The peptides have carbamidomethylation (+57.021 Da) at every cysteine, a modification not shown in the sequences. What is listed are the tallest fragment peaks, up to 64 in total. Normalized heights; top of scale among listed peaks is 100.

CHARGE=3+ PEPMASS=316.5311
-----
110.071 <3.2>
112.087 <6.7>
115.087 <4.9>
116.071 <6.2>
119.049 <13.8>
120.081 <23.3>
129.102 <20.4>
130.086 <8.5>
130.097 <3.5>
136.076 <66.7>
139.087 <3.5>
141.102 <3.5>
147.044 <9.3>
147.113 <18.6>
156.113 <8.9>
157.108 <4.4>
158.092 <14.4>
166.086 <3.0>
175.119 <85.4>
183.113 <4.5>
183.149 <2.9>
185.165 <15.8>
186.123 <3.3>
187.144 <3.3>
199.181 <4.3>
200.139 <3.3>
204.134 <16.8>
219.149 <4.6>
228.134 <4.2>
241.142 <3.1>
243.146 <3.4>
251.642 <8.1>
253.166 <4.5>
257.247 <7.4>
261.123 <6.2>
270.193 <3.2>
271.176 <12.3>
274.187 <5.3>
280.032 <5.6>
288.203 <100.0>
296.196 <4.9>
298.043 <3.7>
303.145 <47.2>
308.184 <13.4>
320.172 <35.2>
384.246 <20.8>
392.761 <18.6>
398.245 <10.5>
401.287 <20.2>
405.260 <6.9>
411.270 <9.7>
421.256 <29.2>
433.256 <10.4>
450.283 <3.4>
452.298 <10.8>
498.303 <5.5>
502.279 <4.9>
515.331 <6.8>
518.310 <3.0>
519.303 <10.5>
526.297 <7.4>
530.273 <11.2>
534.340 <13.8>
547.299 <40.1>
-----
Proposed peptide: YRLNILR
ID confidence: 99%
Modifications: none; Formula: C43H74N14O10; Theoretical neutral mass: 946.5712 Da; Mass error: +0.2 ppm; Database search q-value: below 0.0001; Protein: Arginine--tRNA ligase, cytoplasmic (RARS1, P54136); Location: 53-59; Neutral mass: 946.571 Da; Residues the ladder does not order: none
Peak labels:
| m/z | ion |
|---|---|
| 112.087 | Imm-R-17 |
| 136.076 | Imm-Y |
| 157.108 | y1-18 |
| 158.092 | y1-17 |
| 175.119 | y1 |
| 200.139 | LN-28 internal |
| 228.134 | LN internal |
| 270.193 | y2-18 |
| 271.176 | y2-17 |
| 288.203 | y2 |
| 303.145 | b2-17 |
| 320.172 | b2 |
| 384.246 | y6-17(2+) |
| 392.761 | y6(2+) |
| 401.287 | y3 |
| 405.260 | a3 |
| 433.256 | b3 |
| 498.303 | y4-17 |
| 515.331 | y4 |
| 519.303 | a4 |
| 530.273 | b4-17 |
| 547.299 | b4 |

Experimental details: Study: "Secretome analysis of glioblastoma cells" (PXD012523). The sample was taken from Homo sapiens. The digest was prepared with trypsin. Acquired on Q Exactive with HCD.